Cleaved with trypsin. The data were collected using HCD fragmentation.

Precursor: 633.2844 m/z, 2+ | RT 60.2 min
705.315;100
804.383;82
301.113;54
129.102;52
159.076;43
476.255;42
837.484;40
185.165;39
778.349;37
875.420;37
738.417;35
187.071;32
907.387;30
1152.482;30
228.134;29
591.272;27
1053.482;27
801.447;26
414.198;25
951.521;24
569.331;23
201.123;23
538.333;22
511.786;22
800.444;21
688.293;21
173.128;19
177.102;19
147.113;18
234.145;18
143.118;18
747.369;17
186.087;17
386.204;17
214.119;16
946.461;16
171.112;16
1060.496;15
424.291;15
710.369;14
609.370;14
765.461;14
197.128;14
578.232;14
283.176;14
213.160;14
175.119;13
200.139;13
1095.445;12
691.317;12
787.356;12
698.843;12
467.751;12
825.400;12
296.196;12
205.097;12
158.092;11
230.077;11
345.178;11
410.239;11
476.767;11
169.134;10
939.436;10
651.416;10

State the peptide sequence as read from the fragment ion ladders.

For the precursor at m/z 633.2844 in charge state 2+, the neutral mass is 1264.554 Da.

y ladder (C-terminus first), start = water + proton (19.018):
y1 175.119: +156.101 = R
y 578.232: +403.113 = an unread stretch
y 691.317: +113.085 = L/I
y 778.349: +87.032 = S
y 907.387: +129.038 = E
y 1095.445: +188.058 = tentatively G + M, order unknown
y 1152.482: +57.037 = G
From the final y ion to the full peptide (MH+): 113.08 = L/I

The b-ion series, read from the N-terminus, with a start of 1.007 (one proton):
b2 171.112: +170.105 = tentatively A + V, or G + L/I, order unknown
b3 228.134: +57.022 = G

Between the cleavages of b 228.134 and y 907.387, by the precursor mass: 131.05 = M

Together the steps give LGGMESL[gap 403.113]R, with each open stretch written as its mass. L = Leu or Ile.

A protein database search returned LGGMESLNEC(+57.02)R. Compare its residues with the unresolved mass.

403.113: NEC(+57.02), 403.116 by calculation
The peptide's calculated mass is 1264.554 Da.

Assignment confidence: 0.99
Peak assignments: [(143.12, "a2"), (158.09, "y1-NH3"), (171.11, "b2"), (175.12, "y1"), (200.14, "a3"), (228.13, "b3"), (578.23, "y4"), (691.32, "y5"), (778.35, "y6"), (907.39, "y7"), (1095.45, "y9"), (1152.48, "y10")]